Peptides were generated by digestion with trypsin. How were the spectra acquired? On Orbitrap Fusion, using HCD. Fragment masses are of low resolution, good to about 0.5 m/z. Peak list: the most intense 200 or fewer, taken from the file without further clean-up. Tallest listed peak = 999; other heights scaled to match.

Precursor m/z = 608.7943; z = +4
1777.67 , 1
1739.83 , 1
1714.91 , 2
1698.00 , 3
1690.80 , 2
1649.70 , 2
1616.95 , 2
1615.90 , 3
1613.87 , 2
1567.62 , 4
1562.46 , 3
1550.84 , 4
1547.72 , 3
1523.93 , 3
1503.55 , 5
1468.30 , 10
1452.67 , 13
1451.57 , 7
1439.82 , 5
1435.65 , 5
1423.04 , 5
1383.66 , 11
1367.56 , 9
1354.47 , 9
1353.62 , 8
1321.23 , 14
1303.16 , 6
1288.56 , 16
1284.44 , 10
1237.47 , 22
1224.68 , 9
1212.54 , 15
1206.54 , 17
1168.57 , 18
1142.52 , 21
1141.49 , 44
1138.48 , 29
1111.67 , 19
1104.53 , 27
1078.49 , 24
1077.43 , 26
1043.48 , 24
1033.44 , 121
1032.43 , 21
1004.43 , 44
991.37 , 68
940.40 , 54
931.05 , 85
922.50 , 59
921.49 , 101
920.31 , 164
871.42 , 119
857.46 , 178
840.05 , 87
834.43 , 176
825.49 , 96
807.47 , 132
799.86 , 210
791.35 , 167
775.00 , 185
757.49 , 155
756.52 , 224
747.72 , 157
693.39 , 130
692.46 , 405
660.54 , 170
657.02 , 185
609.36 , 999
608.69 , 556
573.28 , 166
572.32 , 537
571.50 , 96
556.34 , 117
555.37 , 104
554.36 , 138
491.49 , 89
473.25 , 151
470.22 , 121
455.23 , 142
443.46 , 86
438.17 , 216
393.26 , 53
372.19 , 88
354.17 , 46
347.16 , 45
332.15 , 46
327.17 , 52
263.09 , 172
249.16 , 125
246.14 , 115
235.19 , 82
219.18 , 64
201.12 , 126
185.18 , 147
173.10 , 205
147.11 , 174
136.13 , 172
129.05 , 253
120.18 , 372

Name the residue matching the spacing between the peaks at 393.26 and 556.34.
Subtraction gives 163.08, which matches the residue mass of tyrosine (Y) (163.06).

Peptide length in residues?
22 residues.

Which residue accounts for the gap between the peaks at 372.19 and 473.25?
Gap 101.06: threonine (T), residue mass 101.05.

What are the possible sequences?
1) KGSVTVFDSQGNAHDM(ox)SVYFVK, probability 0.99

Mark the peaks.
imm. F: 120.18
y1-H2O: 129.05
imm. Y: 136.13
y1: 147.11
y2: 246.14
b4-H2O: 354.17
b4: 372.19
y3: 393.26
b5-H2O: 455.23
b5: 473.25
y4: 556.34
y9++: 571.50
b6: 572.32
b6 M+1: 573.28
y12++: 692.46
y13++: 756.52
y14-NH3++ or y14-H2O++: 791.35
y14++: 799.86
b8: 834.43
y15++: 857.46
y7-H2O: 871.42
y16++: 931.05
y8: 1004.43
b10-NH3: 1032.43
y9: 1141.49
y9 M+1: 1142.52
y10: 1212.54
y12: 1383.66
b16: 1690.80
b17: 1777.67

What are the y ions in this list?
y1, y2, y3, y4, y8, y9, y10, y12, y13, y14, y15 and y16.

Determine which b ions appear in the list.
b4, b5, b6, b8, b16 and b17.